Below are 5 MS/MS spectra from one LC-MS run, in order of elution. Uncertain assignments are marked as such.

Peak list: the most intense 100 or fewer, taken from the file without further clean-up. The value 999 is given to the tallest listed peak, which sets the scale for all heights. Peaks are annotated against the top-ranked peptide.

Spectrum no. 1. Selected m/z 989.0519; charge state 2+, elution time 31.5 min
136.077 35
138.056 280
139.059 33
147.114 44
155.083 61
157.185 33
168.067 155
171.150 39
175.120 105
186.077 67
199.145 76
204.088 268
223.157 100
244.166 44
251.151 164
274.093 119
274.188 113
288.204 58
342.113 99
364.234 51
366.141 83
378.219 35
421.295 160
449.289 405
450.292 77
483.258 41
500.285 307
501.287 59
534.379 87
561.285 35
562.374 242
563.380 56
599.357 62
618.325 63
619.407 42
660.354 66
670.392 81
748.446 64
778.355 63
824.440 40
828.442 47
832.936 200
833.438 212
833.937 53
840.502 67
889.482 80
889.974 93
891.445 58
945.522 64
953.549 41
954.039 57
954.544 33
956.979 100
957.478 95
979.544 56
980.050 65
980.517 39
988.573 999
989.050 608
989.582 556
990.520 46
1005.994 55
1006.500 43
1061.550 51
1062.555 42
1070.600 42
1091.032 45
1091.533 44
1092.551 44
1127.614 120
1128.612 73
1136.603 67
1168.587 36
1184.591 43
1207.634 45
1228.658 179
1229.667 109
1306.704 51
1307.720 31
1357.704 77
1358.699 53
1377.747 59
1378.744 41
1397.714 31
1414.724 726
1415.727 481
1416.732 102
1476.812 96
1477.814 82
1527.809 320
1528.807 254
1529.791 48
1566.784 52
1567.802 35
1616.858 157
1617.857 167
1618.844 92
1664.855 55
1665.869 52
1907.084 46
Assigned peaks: y1+ (175.120), y2+ (274.188), y4+ (500.285), y5+ (599.357), y6+ (670.392), y8+ (840.502), y10+ (1070.600), y11+ (1127.614), y12+ (1228.658), y13+ (1357.704), y14+ (1414.724), y15+ (1527.809), y16+ (1664.855), y16++ (832.936), y17++ (889.482), b2+ (199.145), b4+ (449.289), b5+ (562.374), b7+ (748.446), b11+ (1136.603), b12+ (1207.634), b13+ (1306.704), b14+ (1377.747), b15+ (1476.812), y4-NH3+ (483.258), y14-NH3+ (1397.714), a2+ (171.150), a4+ (421.295), a5+ (534.379), parent-H2O++ (979.544), internal LH-CO (223.157), internal LH (251.151), internal LHI (364.234), b4+ M+1 (450.292), y4+ M+1 (501.287), b5+ M+1 (563.380), y16++ M+1 (833.438), y16++ M+2 (833.937), parent-H2O++ M+1 (980.050), y11+ M+1 (1128.612), y12+ M+1 (1229.667), y13+ M+1 (1358.699), b14+ M+1 (1378.744), y14+ M+1 (1415.727), y14+ M+2 (1416.732), b15+ M+1 (1477.814), y15+ M+1 (1528.807), y16+ M+1 (1665.869)
Top hit: VVLHIGETGTEAVAVPEVR at M+1 (0.99)
Monoisotopic mass: 1975.0738 Da | Species: Equus caballus

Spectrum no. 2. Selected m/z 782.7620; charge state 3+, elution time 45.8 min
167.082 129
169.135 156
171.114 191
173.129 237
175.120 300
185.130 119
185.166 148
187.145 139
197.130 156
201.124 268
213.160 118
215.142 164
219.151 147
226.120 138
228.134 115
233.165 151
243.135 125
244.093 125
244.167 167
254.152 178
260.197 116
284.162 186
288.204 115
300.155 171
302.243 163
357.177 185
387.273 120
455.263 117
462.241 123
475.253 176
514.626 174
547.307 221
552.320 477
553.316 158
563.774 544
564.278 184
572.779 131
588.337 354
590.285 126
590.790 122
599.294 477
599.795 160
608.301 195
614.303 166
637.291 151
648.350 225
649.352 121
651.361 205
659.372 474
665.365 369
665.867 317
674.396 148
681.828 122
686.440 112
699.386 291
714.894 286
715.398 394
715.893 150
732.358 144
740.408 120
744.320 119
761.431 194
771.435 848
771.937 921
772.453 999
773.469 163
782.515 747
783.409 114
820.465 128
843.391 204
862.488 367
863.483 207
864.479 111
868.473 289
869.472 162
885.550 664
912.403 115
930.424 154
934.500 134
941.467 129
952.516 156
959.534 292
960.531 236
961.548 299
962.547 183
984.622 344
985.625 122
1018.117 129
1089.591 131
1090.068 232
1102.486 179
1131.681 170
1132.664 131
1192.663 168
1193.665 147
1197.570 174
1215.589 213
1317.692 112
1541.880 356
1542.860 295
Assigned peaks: y4+ (475.253), y5+ (588.337), y6+ (659.372), y7+ (772.453), y8+ (885.550), y9+ (984.622), y10+ (1131.681), b6+ (744.320), b7+ (843.391), b8+ (930.424), b10++ (572.779), b11+ (1215.589), b11++ (608.301), b12++ (681.828), y2-NH3+ (201.124), b8-H2O+ (912.403), b10-H2O++ (563.774), b11-H2O+ (1197.570), b11-H2O++ (599.294), b10-H2O++ M+1 (564.278), b11-H2O++ M+1 (599.795), y9+ M+1 (985.625)
Top hit: NAEEK[Carbamidomethyl]DVSLTAFVLIALQEAK (0.65)

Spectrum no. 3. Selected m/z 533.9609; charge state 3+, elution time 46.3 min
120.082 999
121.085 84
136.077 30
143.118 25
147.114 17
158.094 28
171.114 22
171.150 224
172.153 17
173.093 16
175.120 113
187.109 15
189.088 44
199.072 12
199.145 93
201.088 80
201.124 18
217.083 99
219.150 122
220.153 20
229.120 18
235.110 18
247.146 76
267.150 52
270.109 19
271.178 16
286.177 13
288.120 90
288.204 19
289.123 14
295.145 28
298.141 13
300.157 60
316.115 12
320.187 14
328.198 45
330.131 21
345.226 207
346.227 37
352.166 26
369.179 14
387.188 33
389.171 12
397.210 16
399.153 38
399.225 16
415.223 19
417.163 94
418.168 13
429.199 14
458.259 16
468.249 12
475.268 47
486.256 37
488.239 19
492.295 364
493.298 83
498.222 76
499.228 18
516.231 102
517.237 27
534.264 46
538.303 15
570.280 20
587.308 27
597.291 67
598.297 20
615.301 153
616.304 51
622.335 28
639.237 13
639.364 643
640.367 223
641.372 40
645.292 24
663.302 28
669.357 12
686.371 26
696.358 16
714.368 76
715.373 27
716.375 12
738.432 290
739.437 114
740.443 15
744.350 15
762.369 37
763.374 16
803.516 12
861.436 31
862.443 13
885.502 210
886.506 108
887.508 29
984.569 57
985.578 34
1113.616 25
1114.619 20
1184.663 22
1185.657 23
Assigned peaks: y1+ (175.120), y2+ (288.204), y3+ (345.226), y4+ (492.295), y5+ (639.364), y5++ (320.187), y6+ (738.432), y7+ (885.502), y8+ (984.569), y9+ (1113.616), b2+ (199.145), b3+ (286.177), b4+ (415.223), b5+ (486.256), b6+ (615.301), b7+ (714.368), b8+ (861.436), y1-NH3+ (158.094), y2-NH3+ (271.178), y3-NH3+ (328.198), y4-NH3+ (475.268), y5-NH3+ (622.335), b4-H2O+ (397.210), b5-H2O+ (468.249), b6-H2O+ (597.291), b7-H2O+ (696.358), a2+ (171.150), a6+ (587.308), a7+ (686.371), internal GI-CO (143.118), internal GI (171.114), internal EA-CO (173.093), internal VS (187.109), internal SE-CO (189.088), internal SE-H2O (199.072), internal EA (201.088), internal EV-CO (201.124), internal SE (217.083), internal VF-CO (219.150), internal EV (229.120), internal VF (247.146), internal FF-CO (267.150), internal SEA-H2O (270.109), internal SEA (288.120), internal FF (295.145), internal AEV (300.157), internal EAE (330.131), internal FFG (352.166), internal VSEA (387.188), internal SEAE (417.163), internal EAEV (429.199), Imm-F (120.082), Imm-F M+1 (121.085), a2+ M+1 (172.153), internal VF-CO M+1 (220.153), internal SEA M+1 (289.123), y3+ M+1 (346.227), internal SEAE M+1 (418.168), y4+ M+1 (493.298), b6-H2O+ M+1 (598.297), b6+ M+1 (616.304), y5+ M+1 (640.367), y5+ M+2 (641.372), b7+ M+1 (715.373), b7+ M+2 (716.375), y6+ M+1 (739.437), y6+ M+2 (740.443), b8+ M+1 (862.443), y7+ M+1 (886.506), y7+ M+2 (887.508), y8+ M+1 (985.578), y9+ M+1 (1114.619)
Top hit: VVSEAEVFVFFGIR at M+1 (0.99)
Monoisotopic mass: 1597.8504 Da | Species: Equus caballus

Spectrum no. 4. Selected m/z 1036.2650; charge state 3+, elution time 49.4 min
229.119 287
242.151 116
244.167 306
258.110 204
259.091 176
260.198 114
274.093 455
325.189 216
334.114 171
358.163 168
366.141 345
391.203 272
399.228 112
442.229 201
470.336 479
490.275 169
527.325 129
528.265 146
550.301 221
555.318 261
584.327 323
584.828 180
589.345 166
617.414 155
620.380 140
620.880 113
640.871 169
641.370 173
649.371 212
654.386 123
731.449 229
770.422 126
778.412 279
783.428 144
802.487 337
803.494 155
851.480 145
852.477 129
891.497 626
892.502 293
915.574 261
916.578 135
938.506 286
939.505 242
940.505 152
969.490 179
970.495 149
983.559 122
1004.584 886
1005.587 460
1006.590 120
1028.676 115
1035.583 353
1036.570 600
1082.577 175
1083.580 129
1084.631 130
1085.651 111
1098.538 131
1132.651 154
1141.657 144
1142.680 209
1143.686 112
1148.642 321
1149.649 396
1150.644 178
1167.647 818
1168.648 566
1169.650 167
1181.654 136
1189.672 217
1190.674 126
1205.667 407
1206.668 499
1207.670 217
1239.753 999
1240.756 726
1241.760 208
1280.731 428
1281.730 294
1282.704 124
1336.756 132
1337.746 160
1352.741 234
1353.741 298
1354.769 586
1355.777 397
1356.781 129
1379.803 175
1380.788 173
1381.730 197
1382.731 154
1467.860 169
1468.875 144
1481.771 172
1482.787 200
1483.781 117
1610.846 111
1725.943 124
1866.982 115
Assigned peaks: y2+ (260.198), y4+ (470.336), y5+ (617.414), y6+ (731.449), y7+ (802.487), y8+ (915.574), y11+ (1239.753), y11++ (620.380), y12+ (1354.769), y13+ (1467.860), y15+ (1725.943), b5+ (550.301), b6+ (649.371), b6++ (325.189), b7+ (778.412), b8+ (891.497), b9+ (1004.584), b10+ (1167.647), b10++ (584.327), b11+ (1280.731), b11++ (640.871), b12+ (1379.803), y12-H2O+ (1336.756), y12-NH3+ (1337.746), b10-H2O+ (1149.649), parent+++ (1035.583), internal DI (229.119), internal VEE (358.163), b10++ M+1 (584.828), y11++ M+1 (620.880), b11++ M+1 (641.370), y7+ M+1 (803.494), b8+ M+1 (892.502), y8+ M+1 (916.578), b9+ M+1 (1005.587), b9+ M+2 (1006.590), b10-H2O+ M+1 (1150.644), b10+ M+1 (1168.648), b10+ M+2 (1169.650), y11+ M+1 (1240.756), y11+ M+2 (1241.760), b11+ M+1 (1281.730), y12+ M+1 (1355.777), y12+ M+2 (1356.781), y13+ M+1 (1468.875)
Top hit: ADIHLVELLYLVEELDPNLLANFPLLK at M+2 (0.45) / ADIHLVELIYLVEELDPNLLANFPLLK at M+2 (0.45)

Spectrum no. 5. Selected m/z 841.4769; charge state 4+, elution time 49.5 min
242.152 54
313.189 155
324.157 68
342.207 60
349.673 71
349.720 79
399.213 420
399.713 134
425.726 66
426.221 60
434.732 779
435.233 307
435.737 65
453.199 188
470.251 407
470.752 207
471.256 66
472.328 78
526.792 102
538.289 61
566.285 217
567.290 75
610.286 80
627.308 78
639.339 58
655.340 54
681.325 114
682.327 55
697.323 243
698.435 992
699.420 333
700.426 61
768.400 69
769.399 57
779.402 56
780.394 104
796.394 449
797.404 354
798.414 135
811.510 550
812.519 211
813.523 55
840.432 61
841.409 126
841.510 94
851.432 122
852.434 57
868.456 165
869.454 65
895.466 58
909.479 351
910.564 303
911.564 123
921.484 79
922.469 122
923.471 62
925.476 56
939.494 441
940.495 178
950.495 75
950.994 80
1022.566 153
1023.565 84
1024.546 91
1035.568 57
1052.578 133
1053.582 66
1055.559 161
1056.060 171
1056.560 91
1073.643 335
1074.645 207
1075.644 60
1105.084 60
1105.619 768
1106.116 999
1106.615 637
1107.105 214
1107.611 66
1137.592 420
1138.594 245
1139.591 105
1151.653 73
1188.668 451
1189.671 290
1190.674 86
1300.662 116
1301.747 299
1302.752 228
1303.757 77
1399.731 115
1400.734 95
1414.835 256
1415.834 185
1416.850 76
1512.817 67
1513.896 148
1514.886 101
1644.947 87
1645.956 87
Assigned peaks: y4+ (472.328), y6+ (698.435), y6++ (349.720), y7+ (811.510), y8+ (910.564), y9+ (1073.643), y10+ (1188.668), y11+ (1301.747), y12+ (1414.835), y13+ (1513.896), y14+ (1644.947), y19++ (1105.619), b6+ (627.308), b9+ (868.456), b10+ (939.494), b11+ (1052.578), b12+ (1151.653), y12-NH3++ (699.420), b6-NH3+ (610.286), b7-NH3+ (681.325), b8-H2O+ (779.402), b8-NH3+ (780.394), b9-NH3+ (851.432), b10-H2O+ (921.484), b10-NH3+ (922.469), b11-NH3+ (1035.568), internal AAV (242.152), internal VVN (313.189), internal PPE (324.157), internal LLD (342.207), internal PPEE (453.199), internal PPEEL (566.285), internal PPEELM (697.323), internal PPEEL M+1 (567.290), b7-NH3+ M+1 (682.327), y7+ M+1 (812.519), y7+ M+2 (813.523), b9-NH3+ M+1 (852.434), b9+ M+1 (869.454), y8+ M+1 (911.564), b10-NH3+ M+1 (923.471), b10+ M+1 (940.495), b11+ M+1 (1053.582), y9+ M+1 (1074.645), y9+ M+2 (1075.644), y19++ M+1 (1106.116), y19++ M+2 (1106.615), y10+ M+1 (1189.671), y10+ M+2 (1190.674), y11+ M+1 (1302.752), y11+ M+2 (1303.757), y12+ M+1 (1415.834), y12+ M+2 (1416.850), y13+ M+1 (1514.886), y14+ M+1 (1645.956)
Top hit: QDVVNAAVAALVPPEELMVLLDYVLPELALR at M+2 (0.99)
Monoisotopic mass: 3359.8415 Da

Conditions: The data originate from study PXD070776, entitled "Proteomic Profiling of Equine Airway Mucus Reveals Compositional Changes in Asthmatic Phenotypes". The origin of the sample is Equus caballus. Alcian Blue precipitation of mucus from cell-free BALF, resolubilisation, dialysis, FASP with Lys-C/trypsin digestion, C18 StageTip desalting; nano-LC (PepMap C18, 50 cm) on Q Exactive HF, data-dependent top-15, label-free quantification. Conditions of this sample: material: airway mucus from bronchoalveolar lavage fluid; extract: Alcian Blue precipitated mucus pellet, FASP tryptic digest. Digestion protease: trypsin. How were the spectra acquired? On Q Exactive HF, using HCD.